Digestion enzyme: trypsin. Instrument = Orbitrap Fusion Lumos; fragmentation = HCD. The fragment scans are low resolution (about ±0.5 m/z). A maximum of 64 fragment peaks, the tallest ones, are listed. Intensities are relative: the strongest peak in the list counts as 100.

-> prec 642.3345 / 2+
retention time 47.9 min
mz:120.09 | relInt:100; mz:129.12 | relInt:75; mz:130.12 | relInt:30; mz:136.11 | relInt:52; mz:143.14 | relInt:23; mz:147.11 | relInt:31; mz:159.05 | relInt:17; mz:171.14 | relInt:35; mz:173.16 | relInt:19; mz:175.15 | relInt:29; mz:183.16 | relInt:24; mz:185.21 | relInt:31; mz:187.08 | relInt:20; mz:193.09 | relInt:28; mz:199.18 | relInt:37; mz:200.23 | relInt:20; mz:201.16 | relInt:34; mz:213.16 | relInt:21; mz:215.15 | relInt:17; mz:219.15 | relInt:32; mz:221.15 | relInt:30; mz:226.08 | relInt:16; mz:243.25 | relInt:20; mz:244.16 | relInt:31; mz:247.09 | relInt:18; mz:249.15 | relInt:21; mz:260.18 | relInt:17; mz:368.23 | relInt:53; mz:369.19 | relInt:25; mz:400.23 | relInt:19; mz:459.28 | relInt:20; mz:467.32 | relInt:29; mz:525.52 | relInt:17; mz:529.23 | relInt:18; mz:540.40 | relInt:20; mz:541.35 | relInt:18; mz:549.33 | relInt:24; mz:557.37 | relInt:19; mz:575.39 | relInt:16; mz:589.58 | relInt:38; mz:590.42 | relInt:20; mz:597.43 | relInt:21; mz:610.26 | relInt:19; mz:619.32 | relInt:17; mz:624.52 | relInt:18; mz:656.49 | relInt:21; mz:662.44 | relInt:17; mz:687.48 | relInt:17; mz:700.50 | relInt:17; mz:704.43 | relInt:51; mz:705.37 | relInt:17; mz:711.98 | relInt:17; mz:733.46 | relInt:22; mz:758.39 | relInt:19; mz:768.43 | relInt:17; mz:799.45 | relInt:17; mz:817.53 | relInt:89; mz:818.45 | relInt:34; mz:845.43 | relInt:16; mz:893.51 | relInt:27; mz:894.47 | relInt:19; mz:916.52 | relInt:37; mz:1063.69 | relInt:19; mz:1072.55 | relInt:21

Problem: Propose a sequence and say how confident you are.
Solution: GYFVIDSNGAIK (prob. 99%)

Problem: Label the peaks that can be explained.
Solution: 120.09 imm. F | 129.12 y(1)-H2O | 136.11 imm. Y | 147.11 y(1) | 193.09 a(2) | 221.15 b(2) | 243.25 y(2)-NH3 | 260.18 y(2) | 368.23 b(3) | 467.32 b(4) | 589.58 y(6) | 704.43 y(7) | 705.37 y(7) 13C | 799.45 y(8)-H2O | 817.53 y(8) | 818.45 y(8) 13C | 916.52 y(9) | 1063.69 y(10)